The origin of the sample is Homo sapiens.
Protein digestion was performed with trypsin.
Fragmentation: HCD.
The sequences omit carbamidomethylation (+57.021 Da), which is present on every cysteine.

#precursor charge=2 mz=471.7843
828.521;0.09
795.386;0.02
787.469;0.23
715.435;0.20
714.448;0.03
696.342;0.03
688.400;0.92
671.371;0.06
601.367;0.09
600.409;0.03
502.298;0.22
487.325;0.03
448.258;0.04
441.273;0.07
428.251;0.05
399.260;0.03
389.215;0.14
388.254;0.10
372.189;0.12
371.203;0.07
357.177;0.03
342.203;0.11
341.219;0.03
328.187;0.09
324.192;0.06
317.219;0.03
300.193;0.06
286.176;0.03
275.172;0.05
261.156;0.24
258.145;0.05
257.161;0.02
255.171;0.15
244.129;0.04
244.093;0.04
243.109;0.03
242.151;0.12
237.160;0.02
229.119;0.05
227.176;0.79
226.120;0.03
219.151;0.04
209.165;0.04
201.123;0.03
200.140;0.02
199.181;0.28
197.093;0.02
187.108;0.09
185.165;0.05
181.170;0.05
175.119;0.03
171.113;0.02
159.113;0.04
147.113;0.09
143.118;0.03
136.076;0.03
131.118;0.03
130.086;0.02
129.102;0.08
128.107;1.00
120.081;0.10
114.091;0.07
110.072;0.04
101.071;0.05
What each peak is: 101.071 = imm Q; 128.107 = a1; 129.102 = y1-H2O; 130.086 = y1-NH3; 147.113 = y1; 159.113 = internal VS-CO; 187.108 = internal VS; 227.176 = a2; 237.160 = b2-H2O; 242.151 = internal LQ; 243.109 = internal QN; 244.129 = y2-NH3; 255.171 = b2; 261.156 = y2; 286.176 = internal VSV; 300.193 = internal SVL; 324.192 = b3-H2O; 341.219 = internal VLQ; 342.203 = b3; 371.203 = y3-H2O; 372.189 = y3-NH3; 389.215 = y3; 399.260 = internal VSVL; 428.251 = internal SVLQ; 441.273 = b4; 502.298 = y4; 601.367 = y5; 671.371 = y6-NH3; 688.400 = y6; 787.469 = y7
Sequence: [+42.0106]-LVSVLQNK
Match confidence: confident
Modifications: acetylation on the N-terminus
Precursor mass error: -0.6 ppm
Cleavages seen: 7 of 7
Protein's organism: Homo sapiens
Measured neutral mass: 941.554 Da
Residues whose order the peaks leave open: none